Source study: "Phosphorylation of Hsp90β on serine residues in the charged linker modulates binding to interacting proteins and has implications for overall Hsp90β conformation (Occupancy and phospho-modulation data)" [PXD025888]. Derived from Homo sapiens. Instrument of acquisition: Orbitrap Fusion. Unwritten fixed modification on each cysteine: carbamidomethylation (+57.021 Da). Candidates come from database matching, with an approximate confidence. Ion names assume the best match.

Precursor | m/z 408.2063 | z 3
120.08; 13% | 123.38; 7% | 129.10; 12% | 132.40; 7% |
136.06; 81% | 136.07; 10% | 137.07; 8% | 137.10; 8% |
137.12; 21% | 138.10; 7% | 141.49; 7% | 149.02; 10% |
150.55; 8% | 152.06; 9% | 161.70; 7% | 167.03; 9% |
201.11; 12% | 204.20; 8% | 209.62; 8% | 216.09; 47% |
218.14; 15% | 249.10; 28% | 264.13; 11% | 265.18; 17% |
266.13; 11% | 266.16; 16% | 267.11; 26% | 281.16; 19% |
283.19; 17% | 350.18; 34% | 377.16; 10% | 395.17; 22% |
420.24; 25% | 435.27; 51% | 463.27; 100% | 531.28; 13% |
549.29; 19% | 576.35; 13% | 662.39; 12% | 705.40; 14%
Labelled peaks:
y(2) 283.19
y(3) 420.24
y(4) 549.29
b(2) 281.16
y(1)-18 137.12
y(1)-17 138.10
y(2)-18 265.18
y(2)-17 266.16
y(4)-18 531.28
b(2)-17 264.13
b(3)-98 350.18
b(4)-98 463.27
b(5)-98 576.35
b(6)-98 705.40
internal EHQ-18 377.16
internal EHQ 395.17
Peptide call: NR[Label:13C(6)15N(4)]S[Phospho]LIEHQK[Label:13C(6)15N(2)]
Match confidence: confident, 99%
Alternative assignments: none close
Theoretical neutral mass: 1221.5986 Da
Error: -1.3 ppm
From protein: Zinc finger protein with KRAB and SCAN domains 4 (ZKSCAN4, Q969J2)
Precursor neutral mass: 1221.597 Da
Order taken from the database: N1-R2, S3-I5, Q8-K9